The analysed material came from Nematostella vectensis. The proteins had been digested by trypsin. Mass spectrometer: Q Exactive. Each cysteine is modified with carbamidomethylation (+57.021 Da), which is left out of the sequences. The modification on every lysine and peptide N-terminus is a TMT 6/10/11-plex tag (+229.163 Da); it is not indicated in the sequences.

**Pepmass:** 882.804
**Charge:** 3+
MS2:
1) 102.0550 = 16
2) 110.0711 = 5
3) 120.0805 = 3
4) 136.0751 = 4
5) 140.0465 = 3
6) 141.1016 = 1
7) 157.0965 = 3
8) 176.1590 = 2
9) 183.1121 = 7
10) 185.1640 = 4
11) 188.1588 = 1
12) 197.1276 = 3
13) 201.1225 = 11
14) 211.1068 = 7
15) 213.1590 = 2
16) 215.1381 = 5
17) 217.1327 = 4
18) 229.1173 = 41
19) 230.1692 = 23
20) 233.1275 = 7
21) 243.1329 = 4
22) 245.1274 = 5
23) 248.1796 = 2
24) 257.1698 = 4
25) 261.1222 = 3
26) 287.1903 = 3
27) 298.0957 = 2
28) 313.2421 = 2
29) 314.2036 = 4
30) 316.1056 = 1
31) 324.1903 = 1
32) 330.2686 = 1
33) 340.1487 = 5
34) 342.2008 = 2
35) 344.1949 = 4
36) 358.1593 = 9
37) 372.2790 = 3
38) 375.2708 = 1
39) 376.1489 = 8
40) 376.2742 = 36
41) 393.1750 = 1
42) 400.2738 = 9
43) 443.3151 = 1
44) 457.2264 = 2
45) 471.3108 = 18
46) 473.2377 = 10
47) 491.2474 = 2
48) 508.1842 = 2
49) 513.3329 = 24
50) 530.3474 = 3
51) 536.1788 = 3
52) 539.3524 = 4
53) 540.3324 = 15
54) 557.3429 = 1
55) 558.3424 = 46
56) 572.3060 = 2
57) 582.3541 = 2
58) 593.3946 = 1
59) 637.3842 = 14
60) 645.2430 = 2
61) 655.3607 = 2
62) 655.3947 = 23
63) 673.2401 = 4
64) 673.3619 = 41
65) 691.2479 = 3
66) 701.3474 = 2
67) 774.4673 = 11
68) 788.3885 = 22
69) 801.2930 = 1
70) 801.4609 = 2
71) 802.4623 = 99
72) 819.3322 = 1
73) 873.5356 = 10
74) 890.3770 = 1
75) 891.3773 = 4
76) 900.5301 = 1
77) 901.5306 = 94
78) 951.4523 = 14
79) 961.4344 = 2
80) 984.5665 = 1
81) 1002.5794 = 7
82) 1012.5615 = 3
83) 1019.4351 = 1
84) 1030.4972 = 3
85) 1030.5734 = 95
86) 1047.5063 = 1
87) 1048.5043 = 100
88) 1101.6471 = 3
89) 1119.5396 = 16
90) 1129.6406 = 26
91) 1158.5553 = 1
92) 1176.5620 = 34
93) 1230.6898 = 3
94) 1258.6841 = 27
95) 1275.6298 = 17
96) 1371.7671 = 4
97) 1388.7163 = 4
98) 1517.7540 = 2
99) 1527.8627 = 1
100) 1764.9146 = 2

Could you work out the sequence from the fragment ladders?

The precursor ion (m/z 882.804, charge 3+) has a neutral mass of 2645.390 Da.

From the C-terminus, the y series, with water plus one proton (19.018) as its origin:
y1 376.2742: +357.2564 = K(+229.16)
y2 513.3329: +137.0587 = H
y3 673.3619: +160.0290 = C(+57.02)
y4 788.3885: +115.0266 = D
y5 951.4523: +163.0638 = Y
y6 1048.5043: +97.0520 = P
y7 1119.5396: +71.0353 = A
y8 1176.5620: +57.0224 = G
y9 1275.6298: +99.0678 = V
y10 1388.7163: +113.0865 = L/I
y11 1517.7540: +129.0377 = E
From the end of the y ladder to the whole peptide (MH+): 1128.64 = a gap of unknown composition

b ions, from the N-terminus, starting at a proton (1.007):
b1 287.1903: +286.1830 = G with the terminal +229.16
b2 400.2738: +113.0835 = L/I
b3 471.3108: +71.0370 = A
b4 558.3424: +87.0316 = S
b5 655.3947: +97.0523 = P
b6 802.4623: +147.0676 = F
b7 901.5306: +99.0683 = V
b8 1030.5734: +129.0428 = E
b9 1129.6406: +99.0672 = V
b10 1258.6841: +129.0435 = E
b11 1371.7671: +113.0830 = L/I
b? 1527.8627: +156.0956 = possibly R, or G + V

The peptide assignment is GIASPFVEVEIVGAPYDCHK, for which the calculated mass is 2645.393 Da. Note that the steps do not separate L from I.

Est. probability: 99%
Assignments: 102.0550 [imm E], 110.0711 [imm H], 120.0805 [imm F], 136.0751 [imm Y], 157.0965 [internal-VG], 185.1640 [internal-IV-CO], 201.1225 [internal-VE-CO], 211.1068 [internal-VE-H2O], 213.1590 [internal-IV], 215.1381 [internal-EI-CO], 217.1327 [internal-PF-CO], 229.1173 [internal-VE], 230.1692 [tag ion], 233.1275 [internal-PY-CO], 243.1329 [internal-EI], 245.1274 [internal-PF], 257.1698 [y2++], 261.1222 [internal-PY], 287.1903 [b1], 298.0957 [internal-CH], 324.1903 [internal-VEI-H2O], 340.1487 [internal-EVE-H2O], 342.2008 [internal-VEI], 344.1949 [internal-PFV], 358.1593 [internal-EVE], 372.2790 [a2], 376.1489 [internal-PYD], 376.2742 [y1], 400.2738 [b2], 443.3151 [a3], 457.2264 [internal-VEVE], 471.3108 [b3], 473.2377 [internal-PFVE], 513.3329 [y2], 530.3474 [a4], 536.1788 [internal-PYDC], 540.3324 [b4-H2O], 558.3424 [b4], 572.3060 [internal-PFVEV], 637.3842 [b5-H2O], 655.3947 [b5], 673.2401 [internal-PYDCH], 673.3619 [y3], 701.3474 [internal-PFVEVE], 774.4673 [a6], 788.3885 [y4], 802.4623 [b6], 873.5356 [a7], 901.5306 [b7], 951.4523 [y5], 1002.5794 [a8], 1012.5615 [b8-H2O], 1030.4972 [y6-H2O], 1030.5734 [b8], 1048.5043 [y6], 1101.6471 [a9], 1119.5396 [y7], 1129.6406 [b9], 1158.5553 [y8-H2O], 1176.5620 [y8], 1230.6898 [a10], 1258.6841 [b10], 1275.6298 [y9], 1371.7671 [b11], 1388.7163 [y10], 1517.7540 [y11], 1527.8627 [b13]